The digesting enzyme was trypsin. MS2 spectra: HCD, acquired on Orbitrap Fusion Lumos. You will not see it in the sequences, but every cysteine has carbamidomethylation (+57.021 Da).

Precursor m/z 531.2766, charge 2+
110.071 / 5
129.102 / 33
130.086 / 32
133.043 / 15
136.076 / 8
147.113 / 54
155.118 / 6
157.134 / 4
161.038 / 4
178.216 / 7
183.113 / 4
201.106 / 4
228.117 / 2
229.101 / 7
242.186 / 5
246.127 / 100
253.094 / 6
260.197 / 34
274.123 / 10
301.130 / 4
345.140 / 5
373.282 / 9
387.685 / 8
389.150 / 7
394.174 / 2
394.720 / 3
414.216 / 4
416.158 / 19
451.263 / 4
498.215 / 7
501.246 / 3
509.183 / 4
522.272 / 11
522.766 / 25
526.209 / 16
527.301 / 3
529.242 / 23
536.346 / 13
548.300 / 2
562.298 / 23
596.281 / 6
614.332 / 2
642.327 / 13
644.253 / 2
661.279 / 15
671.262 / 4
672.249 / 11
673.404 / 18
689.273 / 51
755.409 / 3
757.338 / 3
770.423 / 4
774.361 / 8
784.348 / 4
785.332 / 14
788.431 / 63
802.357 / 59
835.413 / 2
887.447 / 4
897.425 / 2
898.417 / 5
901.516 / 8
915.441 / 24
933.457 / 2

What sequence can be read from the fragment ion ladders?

For the precursor at m/z 531.2766 in charge state 2+, the neutral mass is 1060.539 Da.

y ions in order from the C-terminus, measured from water plus a proton (19.018):
y1 147.113: +128.095 = K
y2 260.197: +113.084 = L/I
y3 373.282: +113.085 = L/I
y4 536.346: +163.064 = Y
y5 673.404: +137.058 = H
y6 788.431: +115.027 = D
y7 901.516: +113.085 = L/I
Step from the final y ion to the whole peptide (MH+): 160.03 = C(+57.02)

Take a proton (1.007) as the start and read the b series from the N-terminus:
b2 274.123: +273.116 = tentatively C(+57.02) + L/I, or S + W, order unknown
b3 389.150: +115.027 = D
b4 526.209: +137.059 = H
b5 689.273: +163.064 = Y
b6 802.357: +113.084 = L/I
b7 915.441: +113.084 = L/I
Mass difference, last b ion to MH+ minus H2O: 128.09 = K

The sequence assigned to this spectrum is CIDHYILK, and its computed mass is 1060.538 Da. Caveat: nothing in these steps tells L from I.

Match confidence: firm
Peak identities:
ion	m/z
y1 +K	147.113
y2 +L	260.197
y3 +I	373.282
y4 +Y	536.346
y5 +H	673.404
y6 +D	788.431
y6²⁺	394.720
y7 +I	901.516
y7²⁺	451.263
b2 +CI	274.123
b3 +D	389.150
b4 +H	526.209
b5 +Y	689.273
b5²⁺	345.140
b6 +I	802.357
b7 +L	915.441
y1-H2O	129.102
y1-NH3	130.086
y2-H2O	242.186
y6-H2O	770.423
b5-H2O	671.262
b6-H2O	784.348
b7-H2O	897.425
a1	133.043
a2	246.127
a4	498.215
a5	661.279
a6	774.361
a7	887.447
prec-H2O²⁺	522.272
prec-NH3²⁺	522.766
int DH	253.094
int HY	301.130
int HYI	414.216
int DHY	416.158
int HYIL	527.301
int IDHY	529.242
imm(H)	110.071
imm(Y)	136.076